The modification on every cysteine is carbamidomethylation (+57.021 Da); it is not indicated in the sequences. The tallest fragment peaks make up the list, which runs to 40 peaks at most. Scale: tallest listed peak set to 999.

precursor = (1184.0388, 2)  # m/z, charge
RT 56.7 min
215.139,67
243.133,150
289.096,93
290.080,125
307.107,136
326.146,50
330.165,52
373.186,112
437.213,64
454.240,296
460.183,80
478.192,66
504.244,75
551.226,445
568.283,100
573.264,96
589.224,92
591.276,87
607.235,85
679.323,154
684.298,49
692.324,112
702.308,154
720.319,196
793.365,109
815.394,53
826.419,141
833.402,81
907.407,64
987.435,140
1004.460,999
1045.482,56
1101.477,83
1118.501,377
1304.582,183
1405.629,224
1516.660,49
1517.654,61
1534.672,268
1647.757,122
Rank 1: IESEGGFIETWNPNNKPFQC (near certain)
Modified residues: only the fixed ones; Molecular formula: C105H151N27O34S; Calculated monoisotopic mass: 2366.0637 Da; Precursor mass error: -0.3 ppm; Bond coverage: 13 of 19; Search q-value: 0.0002; Measured neutral mass: 2366.063 Da; Residues the ladder does not order: I1-E2, E4-F7, P17-F18, Q19-C20
Annotation: 215.139 (a2), 243.133 (b2), 289.096 (y2-H2O), 290.080 (y2-NH3), 307.107 (y2), 326.146 (NPN internal), 330.165 (b3), 373.186 (PFQ internal), 454.240 (PNNK internal), 551.226 (y4), 679.323 (y5), 692.324 (a7), 702.308 (b7-H2O), 720.319 (b7), 793.365 (y6), 815.394 (b8-H2O), 833.402 (b8), 907.407 (y7), 987.435 (y8-NH3), 1004.460 (y8), 1045.482 (b10-H2O), 1101.477 (y9-NH3), 1118.501 (y9), 1304.582 (y10), 1405.629 (y11), 1516.660 (y12-H2O), 1517.654 (y12-NH3), 1534.672 (y12), 1647.757 (y13)

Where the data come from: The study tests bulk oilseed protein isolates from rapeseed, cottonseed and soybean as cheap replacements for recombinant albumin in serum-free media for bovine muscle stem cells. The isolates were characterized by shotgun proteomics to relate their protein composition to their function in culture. Sample details: organism: Glycine max; material: soybean protein isolate; extract: alkaline extraction, acid precipitation, soluble at pH 7.2, ultrafiltration 3 kDa. Protein cleavage by trypsin. Tandem mass spectra were obtained on Orbitrap Exploris 480 by means of HCD fragmentation.